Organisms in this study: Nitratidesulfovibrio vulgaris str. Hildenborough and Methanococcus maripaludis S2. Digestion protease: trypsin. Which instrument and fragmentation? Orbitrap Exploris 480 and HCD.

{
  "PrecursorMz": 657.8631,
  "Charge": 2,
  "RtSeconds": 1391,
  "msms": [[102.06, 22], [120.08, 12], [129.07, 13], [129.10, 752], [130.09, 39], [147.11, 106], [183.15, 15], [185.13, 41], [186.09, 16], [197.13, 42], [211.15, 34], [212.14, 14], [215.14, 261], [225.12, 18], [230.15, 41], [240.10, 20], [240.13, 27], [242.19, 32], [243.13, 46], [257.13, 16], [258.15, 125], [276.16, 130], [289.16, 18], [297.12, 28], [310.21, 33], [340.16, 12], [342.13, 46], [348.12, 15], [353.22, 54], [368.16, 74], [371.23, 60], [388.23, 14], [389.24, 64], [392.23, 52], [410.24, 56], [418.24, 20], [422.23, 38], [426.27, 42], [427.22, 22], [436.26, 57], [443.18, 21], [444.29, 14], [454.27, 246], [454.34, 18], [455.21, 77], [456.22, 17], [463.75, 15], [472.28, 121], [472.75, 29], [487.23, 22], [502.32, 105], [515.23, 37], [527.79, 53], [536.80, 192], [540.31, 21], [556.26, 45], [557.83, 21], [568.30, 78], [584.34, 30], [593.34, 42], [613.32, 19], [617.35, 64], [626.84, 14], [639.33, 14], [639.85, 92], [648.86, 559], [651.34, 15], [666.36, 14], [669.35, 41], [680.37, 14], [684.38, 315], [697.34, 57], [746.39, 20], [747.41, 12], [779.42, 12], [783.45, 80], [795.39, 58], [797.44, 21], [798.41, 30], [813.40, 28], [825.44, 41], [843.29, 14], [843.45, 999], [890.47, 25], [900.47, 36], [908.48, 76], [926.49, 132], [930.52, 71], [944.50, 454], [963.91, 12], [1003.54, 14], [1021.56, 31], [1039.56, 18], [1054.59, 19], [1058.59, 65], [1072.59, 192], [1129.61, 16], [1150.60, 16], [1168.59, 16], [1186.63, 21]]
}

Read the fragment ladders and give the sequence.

For the precursor at m/z 657.8631 in charge state 2+, the neutral mass is 1313.712 Da.

Take water plus a proton (19.018) as the start and read the y series from the C-terminus:
y1 147.11: +128.09 = K
y2 276.16: +129.05 = E
y3 389.24: +113.08 = L/I
y4 502.32: +113.08 = L/I
y5 617.35: +115.03 = D
y6 746.39: +129.04 = E
y7 843.45: +97.06 = P
y8 944.50: +101.05 = T
y9 1072.59: +128.09 = K
Taking the last y ion from MH+ leaves 242.13 = a mass that would fit E + L/I, or K + N

b ladder, starting at 1.007 for a proton, read from the N-terminus:
b2 243.13: +242.12 = a mass that would fit E + L/I, or K + N
b3 371.23: +128.10 = K
b4 472.28: +101.05 = T
b(n) 813.40: +341.12 = a gap, left open
b(n) 926.49: +113.09 = L/I
Spacing between the final b ion and MH+ minus water: 370.22 = a gap, left open

Partial sequence: [242.12 Da]KTPEDLLEK. Leu and Ile weigh the same, so both are written L.

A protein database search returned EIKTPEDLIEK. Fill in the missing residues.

- EI: calculated 242.127, observed 242.12
Calculated mass 1313.708 Da; observed 1313.712 Da.

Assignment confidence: almost certain, 99%
Peaks accounted for:
* 843.45 = y7
* 129.10 = y1-H2O
* 648.86 = parent-H2O²⁺
* 944.50 = y8
* 215.14 = a2
* 454.27 = b4-H2O
* 536.80 = y9²⁺
* 1072.59 = y9
* 926.49 = b8
* 276.16 = y2
* 258.15 = y2-H2O
* 472.28 = b4
* 147.11 = y1
* 502.32 = y4
* 568.30 = int. PEDLI
* 908.48 = b8-H2O
* 617.35 = y5
* 389.24 = y3
* 371.23 = b3
* 795.39 = b7-H2O
* 697.34 = int. PEDLIE
* 353.22 = b3-H2O
* 527.79 = y9-H2O²⁺
* 342.13 = int. PED
* 243.13 = b2
* 593.34 = y10²⁺
* 230.15 = int. KT
* 825.44 = y7-H2O
* 130.09 = y1-NH3
* 422.23 = y7²⁺
* 242.19 = int. IK
* 1021.56 = b9-H2O
* 584.34 = y10-H2O²⁺
* 472.75 = y8²⁺
* 813.40 = b7
* 102.06 = a1
* 443.18 = int. TPED
* 746.39 = y6
* 1054.59 = y9-H2O
* 225.12 = b2-H2O
* 1150.60 = b10-H2O
* 463.75 = b8²⁺
* 444.29 = a4
* 212.14 = int. KT-H2O
* 680.37 = b6-H2O